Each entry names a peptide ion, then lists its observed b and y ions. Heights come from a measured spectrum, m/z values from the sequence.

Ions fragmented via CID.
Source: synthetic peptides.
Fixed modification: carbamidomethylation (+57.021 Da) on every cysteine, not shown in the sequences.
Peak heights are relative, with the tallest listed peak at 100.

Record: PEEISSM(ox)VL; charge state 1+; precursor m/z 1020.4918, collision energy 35
889.397  100 b8
469.229  41 b4
790.329  33 b7
356.145  25 b3
556.261  17 b5
643.293  8 b6
665.354  7 y6
552.270  6 y5
794.396  3 y7
378.206  1 y3
465.238  1 y4

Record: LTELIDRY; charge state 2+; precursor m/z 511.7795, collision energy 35
808.420  100 y6
566.293  93 y4
453.209  78 y3
841.478  55 b7
679.377  51 y5
457.266  45 b4
215.139  36 b2
570.350  28 b5
421.243  27 b7^2
182.081  22 y1
344.182  21 b3
338.182  17 y2
909.468  9 y7
404.714  7 y6^2
455.237  6 y7^2
685.377  6 b6
283.650  2 y4^2

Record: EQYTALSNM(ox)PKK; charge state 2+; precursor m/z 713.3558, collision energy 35
648.834  100 y11^2
833.455  14 y7
904.492  9 y8
1005.540  9 y9
1168.603  7 y10
584.805  6 y10^2
720.371  6 y6
633.339  5 y5
372.261  4 y3
640.303  4 b11^2
258.108  2 b2
421.172  2 b3
593.257  2 b5
1054.451  2 b9
503.273  1 y9^2
519.296  1 y4
1151.504  1 b10
1279.599  1 b11

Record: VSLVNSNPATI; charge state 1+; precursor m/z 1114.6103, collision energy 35
714.378  100 b7
983.516  89 b10
882.468  36 b9
815.426  23 y8
928.510  20 y9
716.357  19 y7
401.239  16 y4
515.282  10 y5
811.431  9 b8
600.335  8 b6
513.303  7 b5
602.314  7 y6
1015.542  3 y10
399.260  2 b4

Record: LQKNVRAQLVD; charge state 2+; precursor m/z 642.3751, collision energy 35
575.856  100 b10^2
526.322  32 b9^2
914.505  24 y8
521.804  21 y9^2
1042.600  19 y9
810.494  13 b7
701.394  12 y6
242.150  9 b2
585.833  8 y10^2
938.553  8 b8
800.462  7 y7
469.780  6 b8^2
583.356  6 b5
739.457  6 b6
1051.637  5 b9
484.288  4 b4
405.751  3 b7^2
545.293  3 y5
370.245  2 b3
346.197  1 y3
474.256  1 y4

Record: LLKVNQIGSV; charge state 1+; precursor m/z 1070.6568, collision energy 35
809.524  100 b7
953.578  51 b9
844.489  32 y8
866.546  31 b8
696.440  23 b6
568.382  10 b5
454.339  7 b4
617.325  7 y6
716.394  6 y7
957.573  3 y9
355.270  2 b3
375.224  2 y4
503.282  1 y5

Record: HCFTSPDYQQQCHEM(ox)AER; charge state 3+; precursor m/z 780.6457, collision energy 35
1021.920  100 y16^2
748.306  50 y11^2
1101.936  50 y17^2
948.366  49 y7
854.346  35 y13^2
845.325  30 b7
298.097  24 b2
897.862  21 y14^2
633.245  12 b5
1083.409  12 b17^2
1076.425  10 y8
522.234  9 y4
651.277  9 y5
788.336  7 y6
909.852  6 b14^2
1008.388  6 b8
445.165  5 b3
546.213  5 b4
730.298  5 b6
1136.447  5 b9
375.199  4 y3
983.369  4 b15^2
1204.483  4 y9
504.698  3 b8^2
602.745  3 y9^2
666.775  3 y10^2
474.687  2 y7^2
538.716  2 y8^2
632.756  2 b10^2
696.786  2 b11^2
805.820  2 y12^2
1264.505  2 b10
1392.564  2 b11
394.671  1 y6^2
568.727  1 b9^2
1018.888  1 b16^2
1332.542  1 y10
1495.605  1 y11
1552.594  1 b12

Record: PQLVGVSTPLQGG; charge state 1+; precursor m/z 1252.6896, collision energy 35
1120.636  100 b11
594.361  54 b6
815.426  51 y9
782.441  49 b8
471.256  46 y5
1177.658  43 b12
914.494  25 y10
1027.578  22 y11
572.304  19 y6
992.578  19 b10
659.336  16 y7
438.271  15 b4
495.293  13 b5
681.393  11 b7
758.404  8 y8
1155.637  7 y12
879.493  4 b9

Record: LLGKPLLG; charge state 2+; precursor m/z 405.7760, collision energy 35
584.377  100 y6
227.175  36 b2
368.260  24 b7^2
697.461  6 y7
399.260  5 y4
349.234  3 y7^2
622.429  3 b6
189.123  2 y2
509.345  2 b5
284.197  1 b3
735.513  1 b7

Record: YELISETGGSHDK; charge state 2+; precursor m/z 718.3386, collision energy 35
917.396  100 y9
293.113  33 b2
1030.480  33 y10
406.197  32 b3
572.286  32 y11^2
701.321  24 y7
1143.564  19 y11
600.274  15 y6
830.364  15 y8
519.281  8 b4
543.252  6 y5
636.807  5 y12^2
1174.537  4 b11
1289.564  4 b12
515.744  3 y10^2
262.140  2 y2
399.199  2 y3
459.202  2 y9^2
486.231  2 y4
606.313  2 b5
836.404  2 b7
735.356  1 b6
893.425  1 b8

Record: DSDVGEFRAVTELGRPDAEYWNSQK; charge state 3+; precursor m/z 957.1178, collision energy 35
922.942  100 b17^2
1104.514  51 b20^2
1197.553  49 b21^2
1022.982  45 b19^2
1254.575  38 b22^2
1025.469  36 y8
1198.585  34 y20^2
816.902  26 b15^2
865.429  21 b16^2
1298.091  21 b23^2
1306.591  17 b12
1237.548  15 y10
825.389  13 y6
782.381  11 y13^2
1140.496  11 y9
662.326  6 y5
906.395  6 b8
362.203  4 y3
476.246  4 y4
897.426  4 y15^2
946.961  4 y16^2
982.479  4 y17^2
1076.501  4 b10
1134.064  4 y19^2
1276.630  4 y22^2
725.839  2 y12^2
958.461  2 b18^2
1060.530  2 y18^2
1227.096  2 y21^2

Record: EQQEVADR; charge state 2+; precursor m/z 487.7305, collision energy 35
361.183  100 y3
460.251  38 y4
290.146  24 y2
589.294  19 y5
359.180  15 y6^2
717.353  11 y6
258.108  8 b2
175.119  6 y1
614.278  2 b5
423.209  1 y7^2
800.342  1 b7

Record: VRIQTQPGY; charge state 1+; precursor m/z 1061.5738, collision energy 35
726.426  100 b6
880.500  53 b8
598.367  29 b5
336.155  21 y3
497.319  17 b4
464.214  13 y4
369.261  9 b3
806.404  7 y7
962.505  7 y8
823.478  4 b7
565.262  3 y5
693.320  3 y6

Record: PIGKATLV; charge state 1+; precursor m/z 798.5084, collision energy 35
681.429  100 b7
396.261  22 b4
568.345  16 b6
588.372  15 y6
467.298  12 b5
531.350  4 y5
268.166  1 b3